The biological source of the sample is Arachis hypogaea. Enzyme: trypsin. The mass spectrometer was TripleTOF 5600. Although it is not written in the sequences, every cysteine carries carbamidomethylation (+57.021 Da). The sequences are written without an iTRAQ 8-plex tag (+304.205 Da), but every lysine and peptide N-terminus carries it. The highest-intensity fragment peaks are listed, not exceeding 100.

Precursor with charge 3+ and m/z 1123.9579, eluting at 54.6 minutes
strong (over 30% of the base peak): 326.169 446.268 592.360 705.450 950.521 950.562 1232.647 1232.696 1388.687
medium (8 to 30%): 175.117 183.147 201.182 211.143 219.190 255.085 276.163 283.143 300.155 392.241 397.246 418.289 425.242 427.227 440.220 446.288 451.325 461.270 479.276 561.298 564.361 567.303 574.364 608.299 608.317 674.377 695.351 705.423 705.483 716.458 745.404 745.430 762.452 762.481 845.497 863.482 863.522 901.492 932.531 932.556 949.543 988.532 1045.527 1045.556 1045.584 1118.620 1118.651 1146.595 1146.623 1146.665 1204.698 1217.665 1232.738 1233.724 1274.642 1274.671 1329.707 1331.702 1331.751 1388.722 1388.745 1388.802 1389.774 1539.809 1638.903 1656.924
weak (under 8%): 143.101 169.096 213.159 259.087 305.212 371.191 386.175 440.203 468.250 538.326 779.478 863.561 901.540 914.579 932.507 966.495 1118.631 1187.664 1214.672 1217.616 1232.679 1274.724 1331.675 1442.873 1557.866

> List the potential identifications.
SSLIGTSPANPLDVLVIGGGATGSGVALDAVTR 99%

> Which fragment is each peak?
internal PLD 326.169 | y4 446.268 | b4 705.450 | b7 950.562 | b3 592.360 | y16 1388.722 | b6 863.522 | y12 1146.623 | b7-H2O 932.531 | y11 1045.556 | internal PLDV 425.242 | y15 1331.702 | b14 1656.924 | b6-H2O 845.497 | b2 479.276 | y13 1217.665 | b13-H2O 1539.809 | b5 762.452 | y10 988.532 | b2-H2O 461.270 | y6 674.377 | y30^2 1389.774 | y7 745.430 | y5 561.298 | y1 175.117 | y14 1274.671 | internal ALD 300.155 | a3 564.361 | b11 1329.707 | b1 392.241 | y2 276.163 | b14-H2O 1638.903 | internal ALDA 371.191 | b10-H2O 1214.672 | whole tag 305.212 | internal PLDVL 538.326 | b10 1232.679 | b13 1557.866 | b9 1118.631